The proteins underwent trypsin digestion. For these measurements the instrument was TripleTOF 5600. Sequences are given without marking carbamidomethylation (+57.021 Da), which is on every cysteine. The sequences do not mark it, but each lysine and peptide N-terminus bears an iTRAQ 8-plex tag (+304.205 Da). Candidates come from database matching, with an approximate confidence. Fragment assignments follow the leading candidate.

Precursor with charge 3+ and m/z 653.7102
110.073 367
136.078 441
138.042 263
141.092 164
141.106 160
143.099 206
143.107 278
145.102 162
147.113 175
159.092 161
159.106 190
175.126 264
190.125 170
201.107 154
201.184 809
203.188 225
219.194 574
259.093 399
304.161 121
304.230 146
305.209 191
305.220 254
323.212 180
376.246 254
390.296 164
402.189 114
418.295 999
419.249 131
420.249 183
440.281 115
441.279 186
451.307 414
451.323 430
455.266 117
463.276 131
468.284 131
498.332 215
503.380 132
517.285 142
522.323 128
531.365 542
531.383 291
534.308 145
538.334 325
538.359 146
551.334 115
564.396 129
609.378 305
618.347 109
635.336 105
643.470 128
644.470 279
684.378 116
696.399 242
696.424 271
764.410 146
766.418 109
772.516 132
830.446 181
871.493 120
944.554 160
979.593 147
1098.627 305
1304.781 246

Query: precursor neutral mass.
First m/z − 1.00728, then × 3: 1958.109 Da.

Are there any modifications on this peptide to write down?
Nope.

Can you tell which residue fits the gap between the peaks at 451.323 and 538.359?
The step is 87.036; serine (S) has residue mass 87.032 and matches it.

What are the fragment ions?
y1 +K (451.323) | y2 +S (538.359) | y3 +A (609.378) | y4 +S (696.424) | b1 +L (418.295) | b2 +I (531.383) | b3 +L (644.470) | b4 +Q (772.516) | b6 +GD (944.554) | b8-H2O (1098.627) | a1 (390.296) | a2 (503.380)

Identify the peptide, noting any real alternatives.
LILQGDATFSASK
ID confidence: high
Next best: none